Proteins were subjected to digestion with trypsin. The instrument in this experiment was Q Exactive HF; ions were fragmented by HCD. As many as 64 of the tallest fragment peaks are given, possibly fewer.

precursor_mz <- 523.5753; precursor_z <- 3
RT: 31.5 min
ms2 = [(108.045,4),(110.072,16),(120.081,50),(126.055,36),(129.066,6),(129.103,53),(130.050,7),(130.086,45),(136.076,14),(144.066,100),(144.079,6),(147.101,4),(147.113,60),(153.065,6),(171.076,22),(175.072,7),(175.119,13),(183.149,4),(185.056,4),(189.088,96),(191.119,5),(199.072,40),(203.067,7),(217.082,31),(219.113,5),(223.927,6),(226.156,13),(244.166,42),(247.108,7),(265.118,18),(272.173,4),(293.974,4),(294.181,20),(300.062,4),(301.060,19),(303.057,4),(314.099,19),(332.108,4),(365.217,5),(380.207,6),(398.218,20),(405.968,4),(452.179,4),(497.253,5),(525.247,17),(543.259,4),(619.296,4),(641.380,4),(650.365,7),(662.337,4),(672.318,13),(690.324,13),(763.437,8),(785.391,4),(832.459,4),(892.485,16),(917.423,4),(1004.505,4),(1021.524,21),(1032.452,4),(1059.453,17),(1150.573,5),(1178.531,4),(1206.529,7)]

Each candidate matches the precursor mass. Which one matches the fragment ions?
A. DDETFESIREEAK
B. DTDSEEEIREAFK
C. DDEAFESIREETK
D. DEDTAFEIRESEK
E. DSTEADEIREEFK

Answer: B (DTDSEEEIREAFK). Matching b and y ions: 2 for A, 11 for B, 2 for C, 2 for D and 3 for E.

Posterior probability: 0.99
Assignments: 189.09 a2+; 147.11 y1+; 129.10 y1-H2O+; 120.08 immonium F; 130.09 y1-NH3+; 199.07 b2-H2O+; 217.08 b2+; 1021.52 y8+; 294.18 y2+; 314.10 b3-H2O+; 892.49 y7+; 763.44 y6+; 650.37 y5+; 175.07 internal DS-CO; 203.07 internal DS; 191.12 internal AF-CO; 365.22 y3+; 1150.57 y9+; 219.11 internal AF; 185.06 internal DS-H2O; 332.11 b3+; 1004.51 y8-NH3+; 619.30 y10++